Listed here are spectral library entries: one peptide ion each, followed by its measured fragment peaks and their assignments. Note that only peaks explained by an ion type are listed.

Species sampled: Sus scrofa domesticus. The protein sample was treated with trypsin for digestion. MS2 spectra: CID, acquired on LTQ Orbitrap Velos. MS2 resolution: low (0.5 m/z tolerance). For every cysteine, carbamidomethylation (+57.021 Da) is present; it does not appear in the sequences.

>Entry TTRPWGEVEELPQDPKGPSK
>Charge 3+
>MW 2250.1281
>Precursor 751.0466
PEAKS
  Mz=307.51; I=88; id=y_6++
  Mz=341.15; I=181; id=b_3-H2O or b_6-H2O++
  Mz=388.27; I=107; id=y_4
  Mz=464.35; I=128; id=b_8++
  Mz=477.39; I=505; id=y_9++
  Mz=516.27; I=58; id=y_5
  Mz=528.60; I=111; id=b_9++
  Mz=533.67; I=129; id=y_10++
  Mz=593.44; I=355; id=b_10++
  Mz=613.34; I=888; id=y_6
  Mz=640.93; I=119; id=b_11-H2O++ or b_17+++
  Mz=642.22; I=64; id=b_5
  Mz=650.04; I=239; id=b_11++
  Mz=662.92; I=79; id=y_12++
  Mz=820.14; I=139; id=b_14++
  Mz=828.38; I=92; id=b_7
  Mz=927.49; I=127; id=b_8
  Mz=928.47; I=64; id=b_8 13C
  Mz=953.53; I=1000; id=y_9
  Mz=954.56; I=396; id=y_9 13C
  Mz=961.45; I=97; id=b_17++
  Mz=1056.65; I=125; id=b_9
  Mz=1066.61; I=61; id=y_10
  Mz=1185.57; I=357; id=b_10
  Mz=1186.59; I=85; id=b_10 13C
  Mz=1298.61; I=298; id=b_11
  Mz=1299.60; I=223; id=b_11 13C
  Mz=1638.85; I=84; id=b_14
Estimated confidence: high, 99%